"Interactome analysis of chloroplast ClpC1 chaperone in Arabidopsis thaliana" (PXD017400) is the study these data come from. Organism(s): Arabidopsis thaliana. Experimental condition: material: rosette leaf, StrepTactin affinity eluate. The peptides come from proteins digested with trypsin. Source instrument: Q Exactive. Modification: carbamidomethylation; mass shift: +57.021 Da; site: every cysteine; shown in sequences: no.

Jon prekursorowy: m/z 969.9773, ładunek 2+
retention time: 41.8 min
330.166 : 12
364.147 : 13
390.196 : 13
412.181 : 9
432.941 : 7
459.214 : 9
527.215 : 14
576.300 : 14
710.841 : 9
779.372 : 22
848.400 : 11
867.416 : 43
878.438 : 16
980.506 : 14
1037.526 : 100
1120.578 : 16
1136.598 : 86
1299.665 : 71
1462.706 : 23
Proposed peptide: IDTFYYVGLSGFSVGGEK
Chance of being right: 99%
Theoretical neutral mass: 1937.9411 Da | Error: -0.5 ppm | Backbone bonds with an ion: 9 of 17 | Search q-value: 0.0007 | Neutral mass: 1937.940 Da | Residues the ladder does not order: I1-T3, S10-F12, S13-V14, G15-K18
Annotated peaks: {"1037.526": "y11", "1136.598": "y12", "1299.665": "y13", "867.416": "y9", "1462.706": "y14", "576.300": "y6", "527.215": "internal DTFY", "980.506": "y10", "390.196": "y4", "364.147": "internal DTF", "330.166": "b3"}